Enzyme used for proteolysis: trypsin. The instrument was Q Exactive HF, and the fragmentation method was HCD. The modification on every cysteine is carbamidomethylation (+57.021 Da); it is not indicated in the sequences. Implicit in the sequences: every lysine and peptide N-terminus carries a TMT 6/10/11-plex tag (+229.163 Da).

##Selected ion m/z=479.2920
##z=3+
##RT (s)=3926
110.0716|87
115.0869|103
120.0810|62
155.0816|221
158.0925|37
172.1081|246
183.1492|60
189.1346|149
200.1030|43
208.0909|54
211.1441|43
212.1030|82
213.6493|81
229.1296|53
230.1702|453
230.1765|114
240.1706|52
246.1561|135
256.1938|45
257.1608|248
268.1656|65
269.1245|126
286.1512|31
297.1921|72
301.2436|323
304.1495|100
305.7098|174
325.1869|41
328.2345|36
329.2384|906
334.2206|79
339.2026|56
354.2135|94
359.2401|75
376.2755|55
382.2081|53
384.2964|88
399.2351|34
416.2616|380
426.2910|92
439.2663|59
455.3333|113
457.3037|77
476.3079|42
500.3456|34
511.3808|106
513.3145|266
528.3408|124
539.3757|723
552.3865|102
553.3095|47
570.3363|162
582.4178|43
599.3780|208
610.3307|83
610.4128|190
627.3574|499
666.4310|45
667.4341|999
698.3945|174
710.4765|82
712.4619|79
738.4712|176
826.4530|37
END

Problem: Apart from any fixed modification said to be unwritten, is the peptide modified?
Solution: Yes; methylation on R14.

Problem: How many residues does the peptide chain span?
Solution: Peptide length = 14 residues.

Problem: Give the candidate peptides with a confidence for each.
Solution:
1. VPLAGAAGGPGIGR(+14.02): high, 90%

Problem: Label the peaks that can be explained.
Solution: 189.1346 -> y1 +R(+14.02), 246.1561 -> y2 +G, 359.2401 -> y3 +I, 416.2616 -> y4 +G, 513.3145 -> y5 +P, 257.1608 -> y5^2+, 570.3363 -> y6 +G, 627.3574 -> y7 +G, 698.3945 -> y8 +A, 826.4530 -> y10 +GA, 329.2384 -> b1 +V, 426.2910 -> b2 +P, 539.3757 -> b3 +L, 610.4128 -> b4 +A, 667.4341 -> b5 +G, 738.4712 -> b6 +A, 172.1081 -> y1-17, 229.1296 -> y2-17, 399.2351 -> y4-17, 553.3095 -> y6-17, 610.3307 -> y7-17, 301.2436 -> a1, 511.3808 -> a3, 582.4178 -> a4, 710.4765 -> a6, 155.0816 -> int GP, 183.1492 -> int PL-28, 200.1030 -> int AGA, 211.1441 -> int PL, 212.1030 -> int GGP, 268.1656 -> int PGI, 269.1245 -> int GGPG, 325.1869 -> int GPGI, 339.2026 -> int PLAG, 230.1702 -> whole tag

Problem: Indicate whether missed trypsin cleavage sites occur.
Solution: Missed cleavages: none.